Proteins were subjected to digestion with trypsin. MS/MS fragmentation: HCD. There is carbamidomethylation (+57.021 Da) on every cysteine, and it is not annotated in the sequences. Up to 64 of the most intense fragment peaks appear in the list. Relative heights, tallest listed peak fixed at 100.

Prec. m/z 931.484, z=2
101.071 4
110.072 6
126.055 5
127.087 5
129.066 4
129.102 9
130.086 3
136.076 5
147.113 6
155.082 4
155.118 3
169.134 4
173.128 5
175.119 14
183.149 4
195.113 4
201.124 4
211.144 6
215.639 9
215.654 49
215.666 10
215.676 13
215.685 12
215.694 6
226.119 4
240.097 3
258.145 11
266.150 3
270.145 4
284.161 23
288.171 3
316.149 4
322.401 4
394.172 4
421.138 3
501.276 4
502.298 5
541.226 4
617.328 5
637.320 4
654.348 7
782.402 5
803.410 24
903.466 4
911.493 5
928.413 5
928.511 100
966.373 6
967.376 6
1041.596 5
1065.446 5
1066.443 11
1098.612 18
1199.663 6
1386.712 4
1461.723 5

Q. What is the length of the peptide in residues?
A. The peptide is 17 residues long.

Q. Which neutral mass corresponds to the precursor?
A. In daltons, 1860.953, from (m/z − 1.00728) × 2.

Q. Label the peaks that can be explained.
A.
147.113 → y1
502.298 → y4
617.328 → y5
928.511 → y8
1041.596 → y9
1098.612 → y10
1199.663 → y11
1461.723 → y13
201.124 → b2
129.102 → y1-H2O
130.086 → y1-NH3
258.145 → y2-NH3
911.493 → y8-NH3
284.161 → b3-H2O
173.128 → a2
183.149 → IP-CO internal
211.144 → IP internal
316.149 → TVD internal
421.138 → DM[+15.9949]TG internal
654.348 → PTLDNL internal
101.071 → immonium Q

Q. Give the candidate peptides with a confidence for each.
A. LSTVDM[+15.9949]TGIPTLDNLQK (0.99)

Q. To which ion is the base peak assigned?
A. m/z 928.511 is labelled y8, which refers to the last 8 residues (PTLDNLQK), charge 1+.

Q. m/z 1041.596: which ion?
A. m/z 1041.596 corresponds to y9, i.e. the last 9 residues (IPTLDNLQK), charge 1+.

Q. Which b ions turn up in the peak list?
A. b2.

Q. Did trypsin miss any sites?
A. No missed cleavages.